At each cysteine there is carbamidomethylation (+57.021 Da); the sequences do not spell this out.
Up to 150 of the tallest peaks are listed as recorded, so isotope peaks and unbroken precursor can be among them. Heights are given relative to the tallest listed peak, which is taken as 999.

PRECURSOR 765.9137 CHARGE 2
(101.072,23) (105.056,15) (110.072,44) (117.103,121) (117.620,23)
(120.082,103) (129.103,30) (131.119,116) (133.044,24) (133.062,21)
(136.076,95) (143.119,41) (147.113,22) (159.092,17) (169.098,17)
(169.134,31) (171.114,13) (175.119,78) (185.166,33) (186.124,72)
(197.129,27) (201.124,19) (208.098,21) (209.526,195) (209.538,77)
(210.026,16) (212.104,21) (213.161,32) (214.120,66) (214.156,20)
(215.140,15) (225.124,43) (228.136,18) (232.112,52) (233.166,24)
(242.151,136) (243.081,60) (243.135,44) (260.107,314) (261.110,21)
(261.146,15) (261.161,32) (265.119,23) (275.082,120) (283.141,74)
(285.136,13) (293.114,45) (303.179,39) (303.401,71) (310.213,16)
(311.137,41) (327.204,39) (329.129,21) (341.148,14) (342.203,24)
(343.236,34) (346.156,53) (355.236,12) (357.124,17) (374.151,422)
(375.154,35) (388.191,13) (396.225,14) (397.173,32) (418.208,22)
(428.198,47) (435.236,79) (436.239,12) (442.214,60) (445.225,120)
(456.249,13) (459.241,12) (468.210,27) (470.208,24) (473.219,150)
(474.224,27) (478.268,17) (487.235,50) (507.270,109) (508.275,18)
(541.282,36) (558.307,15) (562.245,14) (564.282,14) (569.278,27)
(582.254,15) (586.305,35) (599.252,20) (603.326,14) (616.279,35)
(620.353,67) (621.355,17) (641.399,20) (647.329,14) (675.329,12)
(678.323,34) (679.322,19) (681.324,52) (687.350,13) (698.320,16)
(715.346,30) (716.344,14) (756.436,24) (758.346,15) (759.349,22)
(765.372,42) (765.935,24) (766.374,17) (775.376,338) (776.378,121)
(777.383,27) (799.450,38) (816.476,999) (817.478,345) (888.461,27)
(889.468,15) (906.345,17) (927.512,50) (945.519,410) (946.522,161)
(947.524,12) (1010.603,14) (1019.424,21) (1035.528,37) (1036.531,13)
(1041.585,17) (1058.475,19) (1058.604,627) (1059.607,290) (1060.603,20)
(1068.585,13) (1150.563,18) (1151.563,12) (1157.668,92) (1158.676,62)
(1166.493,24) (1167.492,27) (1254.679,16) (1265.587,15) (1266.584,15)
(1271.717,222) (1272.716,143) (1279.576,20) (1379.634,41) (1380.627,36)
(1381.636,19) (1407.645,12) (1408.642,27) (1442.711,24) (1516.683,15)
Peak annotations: 816.476 y7+, 1058.604 y9+, 374.151 b3+, 945.519 y8+, 817.478 y7+ iso1, 260.107 b2+, 1059.607 y9+ iso1, 1271.717 y11+, 946.522 y8+ iso1, 473.219 b4+, 1272.716 y11+ iso1, 275.082 int CN, 445.225 a4+, 507.270 y4+, 120.082 immonium F, 1157.668 y10+, 175.119 y1+, 186.124 int NV-CO, 620.353 y5+, 214.120 int NV, 1158.676 y10+ iso1, 346.156 a3+, 232.112 a2+, 487.235 int CNVL, 927.512 y8-H2O+, 243.135 int LE, 225.124 int LE-H2O, 143.119 int LG-CO, 303.179 y2+, 327.204 int NVL, 799.450 y7-NH3+, 375.154 b3+ iso1, 586.305 b5+, 185.166 int VL-CO, 213.161 int VL, 169.134 int PV-CO, 715.346 b6+, 197.129 int PV, 474.224 b4+ iso1, 569.278 b5-NH3+, 342.203 int VLE, 133.044 immonium C(cam), 101.072 immonium Q, 261.110 b2+ iso1, 1060.603 y9+ iso2, 508.275 y4+ iso1, 1041.585 y9-NH3+, 357.124 b3-NH3+, 621.355 y5+ iso1, 1254.679 y11-NH3+, 698.320 b6-NH3+, 310.213 int PVL, 558.307 a5+, 215.140 int LE-CO, 603.326 y5-NH3+, 716.344 b6+ iso1, 687.350 a6+, 171.114 int LG, 456.249 int NVLE, 947.524 y8+ iso2
Candidate sequences:
- VCNVLEPVLGFQR (prob. 0.99)
Modified residues: only the fixed ones; Calculated mass: 1529.8024 Da; Error: +6.8 ppm; Bonds covered: 9 of 12; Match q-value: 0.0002; Measured neutral mass: 1529.813 Da; Stretches of unproven order: V1-C2, P7-V8, G10-F11

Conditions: This one is from Drosophila melanogaster. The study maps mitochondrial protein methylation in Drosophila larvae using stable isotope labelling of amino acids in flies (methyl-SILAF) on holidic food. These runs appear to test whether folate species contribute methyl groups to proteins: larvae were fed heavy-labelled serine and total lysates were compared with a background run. Peptides were generated by digestion with trypsin. Precursors were fragmented using HCD.